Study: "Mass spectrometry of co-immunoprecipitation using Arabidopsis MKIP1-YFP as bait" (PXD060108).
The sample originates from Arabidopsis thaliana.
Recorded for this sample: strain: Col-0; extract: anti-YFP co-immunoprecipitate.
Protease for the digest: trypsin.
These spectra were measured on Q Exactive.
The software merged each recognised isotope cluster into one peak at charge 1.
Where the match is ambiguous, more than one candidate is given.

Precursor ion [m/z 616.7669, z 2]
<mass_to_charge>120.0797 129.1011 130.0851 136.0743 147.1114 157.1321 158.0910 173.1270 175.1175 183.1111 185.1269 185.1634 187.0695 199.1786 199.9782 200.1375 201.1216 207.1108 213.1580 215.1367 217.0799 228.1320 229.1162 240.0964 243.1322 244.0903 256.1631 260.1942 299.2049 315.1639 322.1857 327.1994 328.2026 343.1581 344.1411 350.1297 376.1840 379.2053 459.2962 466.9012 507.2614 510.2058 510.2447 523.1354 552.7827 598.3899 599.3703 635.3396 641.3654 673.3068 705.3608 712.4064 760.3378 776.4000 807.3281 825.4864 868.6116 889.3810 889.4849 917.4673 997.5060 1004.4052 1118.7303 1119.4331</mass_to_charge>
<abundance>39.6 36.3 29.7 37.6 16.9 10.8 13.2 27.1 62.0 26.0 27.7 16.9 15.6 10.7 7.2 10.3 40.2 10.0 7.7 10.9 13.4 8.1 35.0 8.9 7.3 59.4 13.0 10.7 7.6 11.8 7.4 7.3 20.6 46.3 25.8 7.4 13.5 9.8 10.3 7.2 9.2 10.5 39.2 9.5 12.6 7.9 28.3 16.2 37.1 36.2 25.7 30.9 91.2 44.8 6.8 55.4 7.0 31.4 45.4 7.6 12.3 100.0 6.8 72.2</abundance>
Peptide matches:
#1 LDDESYMFGR [confident, 99%]
PTMs: none; Formula: C53H77N13O19S; Precursor error: +1.1 ppm; Explained intensity: 42%; Cleavages seen: 8 of 9; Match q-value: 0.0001; Residues whose order the peaks leave open: F8-G9
Peak labels:
120.0797,Imm-F
136.0743,Imm-Y
158.0910,y1-NH3
175.1175,y1
201.1216,a2
217.0799,int. ES
229.1162,b2
344.1411,b3
379.2053,y3
510.2447,y4
673.3068,y5
760.3378,y6
889.3810,y7
1004.4052,y8
1119.4331,y9